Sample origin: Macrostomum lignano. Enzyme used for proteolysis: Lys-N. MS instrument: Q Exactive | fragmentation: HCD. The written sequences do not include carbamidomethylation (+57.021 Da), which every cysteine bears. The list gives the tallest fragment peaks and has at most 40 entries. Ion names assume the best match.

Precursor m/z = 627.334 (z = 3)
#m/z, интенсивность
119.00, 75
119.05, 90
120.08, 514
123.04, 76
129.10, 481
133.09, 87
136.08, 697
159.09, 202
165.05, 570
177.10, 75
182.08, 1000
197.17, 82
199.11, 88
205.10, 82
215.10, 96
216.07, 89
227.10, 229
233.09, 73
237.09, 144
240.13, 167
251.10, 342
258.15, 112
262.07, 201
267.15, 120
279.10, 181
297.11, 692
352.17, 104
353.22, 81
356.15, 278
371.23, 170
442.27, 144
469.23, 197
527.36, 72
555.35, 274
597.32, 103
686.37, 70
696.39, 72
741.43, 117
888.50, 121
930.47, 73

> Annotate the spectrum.
182.08 = y1, 297.11 = y2, 258.15 = b2, 371.23 = b3, 442.27 = b4, 555.35 = b5, 741.43 = b6, 888.50 = b7, 686.37 = b11 2+, 279.10 = y2-H2O, 240.13 = b2-H2O, 353.22 = b3-H2O, 527.36 = a5, 199.11 = PE-CO internal, 215.10 = VD internal, 227.10 = PE internal, 356.15 = PEE internal, 469.23 = PEEL internal, 120.08 = F immonium, 136.08 = Y immonium, 159.09 = W immonium

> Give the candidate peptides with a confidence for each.
KEIALWFKPEELVDY (confident)